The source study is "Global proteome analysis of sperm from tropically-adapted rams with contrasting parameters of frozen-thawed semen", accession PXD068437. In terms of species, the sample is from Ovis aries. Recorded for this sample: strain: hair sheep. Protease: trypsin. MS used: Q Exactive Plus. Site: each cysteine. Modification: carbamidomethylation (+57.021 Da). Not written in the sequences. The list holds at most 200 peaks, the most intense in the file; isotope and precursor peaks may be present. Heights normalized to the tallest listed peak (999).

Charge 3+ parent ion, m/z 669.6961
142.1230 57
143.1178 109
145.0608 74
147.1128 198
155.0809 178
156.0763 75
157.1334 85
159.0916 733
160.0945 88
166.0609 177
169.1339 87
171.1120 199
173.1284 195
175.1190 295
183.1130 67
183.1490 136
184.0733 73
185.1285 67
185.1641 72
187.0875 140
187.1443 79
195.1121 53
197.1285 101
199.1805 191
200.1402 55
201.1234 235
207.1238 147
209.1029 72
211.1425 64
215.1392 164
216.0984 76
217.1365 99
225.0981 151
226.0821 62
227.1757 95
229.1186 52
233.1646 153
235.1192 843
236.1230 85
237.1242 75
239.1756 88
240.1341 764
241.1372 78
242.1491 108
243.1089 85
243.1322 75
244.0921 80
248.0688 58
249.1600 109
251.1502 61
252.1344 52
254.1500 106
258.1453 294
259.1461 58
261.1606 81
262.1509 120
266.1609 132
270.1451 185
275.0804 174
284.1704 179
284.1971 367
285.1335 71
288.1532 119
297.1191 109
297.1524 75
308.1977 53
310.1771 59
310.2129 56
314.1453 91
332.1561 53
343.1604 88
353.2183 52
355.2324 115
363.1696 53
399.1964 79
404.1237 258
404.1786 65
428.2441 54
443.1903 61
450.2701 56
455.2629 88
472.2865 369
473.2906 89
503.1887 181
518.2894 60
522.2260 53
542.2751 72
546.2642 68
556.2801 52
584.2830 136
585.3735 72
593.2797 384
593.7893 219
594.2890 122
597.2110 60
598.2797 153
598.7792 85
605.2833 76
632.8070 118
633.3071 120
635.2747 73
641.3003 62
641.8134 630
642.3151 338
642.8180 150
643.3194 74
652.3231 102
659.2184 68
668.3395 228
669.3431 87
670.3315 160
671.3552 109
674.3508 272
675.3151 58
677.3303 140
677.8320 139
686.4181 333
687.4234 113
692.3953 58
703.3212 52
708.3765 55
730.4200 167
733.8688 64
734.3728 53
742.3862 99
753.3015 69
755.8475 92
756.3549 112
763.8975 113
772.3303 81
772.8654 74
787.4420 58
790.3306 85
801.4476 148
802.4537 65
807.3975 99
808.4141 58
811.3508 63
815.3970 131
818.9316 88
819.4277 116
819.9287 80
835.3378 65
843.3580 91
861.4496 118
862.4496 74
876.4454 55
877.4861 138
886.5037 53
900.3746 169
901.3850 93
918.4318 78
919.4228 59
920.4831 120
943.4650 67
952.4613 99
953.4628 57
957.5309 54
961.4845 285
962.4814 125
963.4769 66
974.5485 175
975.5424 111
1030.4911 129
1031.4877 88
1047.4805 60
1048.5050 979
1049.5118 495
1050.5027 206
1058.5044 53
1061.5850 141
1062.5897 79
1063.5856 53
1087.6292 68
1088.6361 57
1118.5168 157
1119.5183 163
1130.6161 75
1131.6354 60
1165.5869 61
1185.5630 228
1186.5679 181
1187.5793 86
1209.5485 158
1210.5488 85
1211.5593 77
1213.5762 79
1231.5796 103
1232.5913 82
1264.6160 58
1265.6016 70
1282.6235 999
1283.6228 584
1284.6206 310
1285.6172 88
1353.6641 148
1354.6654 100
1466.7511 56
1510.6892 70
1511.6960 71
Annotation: 145.06 b2 | 175.12 y1 | 240.13 b3-H2O | 241.14 b3-H2O M+1 | 258.15 b3 | 259.15 b3 M+1 | 284.20 int. LLG | 353.22 b4-H2O | 355.23 int. GLLA | 428.24 b5 | 455.26 y4-NH3 | 472.29 y4 | 473.29 y4 M+1 | 584.28 y10-H2O++ | 585.37 y5 | 593.28 y10++ | 597.21 int. PHSCD | 632.81 y11-H2O++ | 633.31 y11-NH3++ | 641.81 y11++ | 642.32 y11++ M+1 | 642.82 y11++ M+2 | 643.32 y11++ M+3 | 652.32 b13-H2O++ | 677.33 y12++ | 677.83 y12++ M+1 | 686.42 y6 | 687.42 y6 M+1 | 733.87 y13++ | 734.37 y13++ M+1 | 801.45 y7 | 802.45 y7 M+1 | 818.93 y15++ | 819.43 y15++ M+1 | 819.93 y15++ M+2 | 943.47 y8-H2O | 961.48 y8 | 962.48 y8 M+1 | 963.48 y8 M+2 | 1030.49 y9-H2O | 1031.49 y9-H2O M+1 | 1048.51 y9 | 1049.51 y9 M+1 | 1185.56 y10 | 1186.57 y10 M+1 | 1187.58 y10 M+2 | 1264.62 y11-H2O | 1265.60 y11-NH3 | 1282.62 y11 | 1283.62 y11 M+1 | 1284.62 y11 M+2 | 1285.62 y11 M+3 | 1353.66 y12 | 1354.67 y12 M+1 | 1466.75 y13
Top candidate: GSLLGLLAPHSCDTLPSIR
Estimated probability: 99%
Mass error: +2.3 ppm; Bonds covered: 15 of 18; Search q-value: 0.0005; Source protein: Maestro heat like repeat family member 2B (MROH2B, A0AC11B5U8); Protein's organism: Ovis aries; Neutral mass: 2006.066 Da; Stretches of unproven order: G1-S2, P16-I18